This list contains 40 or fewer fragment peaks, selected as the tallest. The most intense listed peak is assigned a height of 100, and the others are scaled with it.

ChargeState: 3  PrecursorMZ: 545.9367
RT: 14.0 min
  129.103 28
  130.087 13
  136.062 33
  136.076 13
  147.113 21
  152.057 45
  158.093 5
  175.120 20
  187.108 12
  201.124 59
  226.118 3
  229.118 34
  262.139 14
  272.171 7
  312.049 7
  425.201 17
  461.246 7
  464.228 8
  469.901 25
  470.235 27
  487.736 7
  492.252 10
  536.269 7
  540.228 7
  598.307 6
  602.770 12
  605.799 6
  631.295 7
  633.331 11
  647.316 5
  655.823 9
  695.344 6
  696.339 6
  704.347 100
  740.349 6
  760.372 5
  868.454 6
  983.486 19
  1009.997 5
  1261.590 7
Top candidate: VEPTRQGQSLDYDK [99%]
PTMs: none | Molecular formula: C69H110N20O26 | Error: -1.1 ppm | Intensity explained: 64% | Species: Caulobacter vibrioides
Peak assignments:
| m/z | ion |
|---|---|
| 129.103 | y1-H2O |
| 130.087 | y1-NH3 |
| 136.076 | imm Y |
| 147.113 | y1 |
| 201.124 | a2 |
| 229.118 | b2 |
| 262.139 | y2 |
| 425.201 | y3 |
| 469.901 | y12^3 |
| 470.235 | y12^3 13C |
| 492.252 | b9^2 |
| 540.228 | y4 |
| 647.316 | y11-NH3^2 |
| 655.823 | y11^2 |
| 695.344 | y12-H2O^2 |
| 704.347 | y12^2 |
| 740.349 | y6 |
| 983.486 | b9 |

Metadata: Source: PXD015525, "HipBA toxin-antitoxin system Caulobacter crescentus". Material from Caulobacter vibrioides NA1000 was analysed. The study examines three hipBA toxin-antitoxin modules in Caulobacter crescentus and their role in antibiotic persistence and phosphorylation of aminoacyl-tRNA synthetases. These runs are an initial phosphoproteome of unstressed wild-type NA1000 in exponential growth, analysed as strong cation exchange fractions enriched for phosphopeptides. Recorded for this sample: strain: NA1000; material: cells; genotype: wild type; time: exponential phase; medium: PYE; extract: SCX fraction, IMAC phosphopeptide enrichment. Proteins were digested with trypsin. Fragmentation by HCD; spectra measured on Q Exactive.